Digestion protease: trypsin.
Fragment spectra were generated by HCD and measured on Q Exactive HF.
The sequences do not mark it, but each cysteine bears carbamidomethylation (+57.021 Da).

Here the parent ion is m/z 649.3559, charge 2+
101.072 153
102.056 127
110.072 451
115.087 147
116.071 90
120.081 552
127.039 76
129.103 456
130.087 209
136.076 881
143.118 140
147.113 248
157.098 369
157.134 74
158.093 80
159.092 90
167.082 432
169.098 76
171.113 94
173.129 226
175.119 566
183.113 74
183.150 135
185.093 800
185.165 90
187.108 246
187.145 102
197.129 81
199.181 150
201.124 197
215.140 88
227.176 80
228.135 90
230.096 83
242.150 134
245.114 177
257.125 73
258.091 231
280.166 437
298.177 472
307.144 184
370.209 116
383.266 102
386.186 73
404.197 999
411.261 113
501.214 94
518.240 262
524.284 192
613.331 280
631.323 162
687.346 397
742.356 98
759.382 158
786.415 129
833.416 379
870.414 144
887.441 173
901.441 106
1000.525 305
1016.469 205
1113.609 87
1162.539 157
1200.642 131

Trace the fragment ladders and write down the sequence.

The precursor's neutral mass is 1296.697 Da, given m/z 649.3559 and charge 2+.

Reading from the C-terminal end, the y series starts at water plus a proton (19.018):
y1 147.113: +128.095 = K
y2 307.144: +160.031 = C(+57.02)
y3 404.197: +97.053 = P
y4 518.240: +114.043 = N
y5 631.323: +113.083 = L/I
y6 759.382: +128.059 = Q
y7 887.441: +128.059 = Q
y8 1000.525: +113.084 = L/I
y9 1113.609: +113.084 = L/I
y10 1200.642: +87.033 = S
The last y ion falls 97.06 short of MH+, which corresponds to P

From a start of one proton (1.007), the b ions read from the N-terminal end:
b2 185.093: +184.086 = perhaps P + S (order unknown)
b3 298.177: +113.084 = L/I
b4 411.261: +113.084 = L/I

Peptide match PSILQQLNPCK; calc. mass 1296.686 Da. Telling L from I takes more than these masses.

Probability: 99%
Marked peaks: 101.07: imm Q | 129.10: y1-H2O | 130.09: y1-NH3 | 147.11: y1 | 157.10: a2 | 167.08: b2-H2O | 173.13: internal-SI-CO | 183.11: internal-SI-H2O | 185.09: b2 | 199.18: internal-IL-CO | 201.12: internal-SI | 227.18: internal-IL | 228.14: internal-LN | 230.10: internal-PC-CO | 242.15: internal-LQ | 257.13: internal-QQ | 258.09: internal-PC | 280.17: b3-H2O | 298.18: b3 | 307.14: y2 | 370.21: internal-LQQ | 383.27: a4 | 386.19: y3-H2O | 404.20: y3 | 411.26: b4 | 501.21: y4-NH3 | 518.24: y4 | 631.32: y5 | 742.36: y6-NH3 | 759.38: y6 | 870.41: y7-NH3 | 887.44: y7 | 1000.53: y8 | 1113.61: y9 | 1200.64: y10